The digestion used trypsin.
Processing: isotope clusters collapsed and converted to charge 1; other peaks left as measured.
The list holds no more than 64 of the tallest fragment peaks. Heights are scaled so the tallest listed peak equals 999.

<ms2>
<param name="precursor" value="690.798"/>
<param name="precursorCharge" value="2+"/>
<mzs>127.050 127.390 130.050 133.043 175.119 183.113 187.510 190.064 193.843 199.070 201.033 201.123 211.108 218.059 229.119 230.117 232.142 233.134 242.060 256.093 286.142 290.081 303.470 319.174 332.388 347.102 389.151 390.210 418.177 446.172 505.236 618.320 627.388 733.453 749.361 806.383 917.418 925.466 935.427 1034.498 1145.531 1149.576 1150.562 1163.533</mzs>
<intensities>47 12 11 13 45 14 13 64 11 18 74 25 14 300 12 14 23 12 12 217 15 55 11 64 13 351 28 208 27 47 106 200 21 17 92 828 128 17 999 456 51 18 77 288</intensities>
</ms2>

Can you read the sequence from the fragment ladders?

Precursor m/z = 690.798, charge = 2+, neutral mass = 1379.581 Da.

y series, read from the C-terminus, starting from water plus a proton (19.018):
y1 175.119: +156.101 = R
y2 232.142: +57.023 = G
y3 319.174: +87.032 = S
y4 390.210: +71.036 = A
y5 505.236: +115.026 = D
y6 618.320: +113.084 = L/I
y7 749.361: +131.041 = M
y8 806.383: +57.022 = G
y9 935.427: +129.044 = E
y10 1034.498: +99.071 = V
y11 1163.533: +129.035 = E
From the last y ion up to MH+: 217.06 = a gap (could be C(+57.02) + G, in either order)

b ladder (N-terminus first), start = proton (1.007):
b2 218.059: +217.052 = a gap (could be C(+57.02) + G, in either order)
b3 347.102: +129.043 = E
b4 446.172: +99.070 = V

Reading, N- to C-terminus: <217.052>EVEGMLDASGR (unresolved stretches are given as masses). Mass does not tell L from I, so L stands for either.

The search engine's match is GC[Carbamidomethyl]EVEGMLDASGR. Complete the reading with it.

The gap of 217.052 is GC[Carbamidomethyl], calculated 217.052.
The peptide's calculated mass is 1379.581 Da.

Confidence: 99%
Peak labels:
Imm-C(cam) 133.04
y1+ 175.12
a2+ 190.06
internal-EV-CO 201.12
internal-EV-H2O 211.11
b2+ 218.06
internal-EV 229.12
y2+ 232.14
internal-VEG 286.14
internal-C[Carbamidomethyl]E 290.08
y3+ 319.17
b3+ 347.10
internal-C[Carbamidomethyl]EV 389.15
y4+ 390.21
a4+ 418.18
b4+ 446.17
y5+ 505.24
y6+ 618.32
y7+ 749.36
y8+ 806.38
y9-H2O+ 917.42
y9+ 935.43
y10+ 1034.50
y11-H2O+ 1145.53
y11+ 1163.53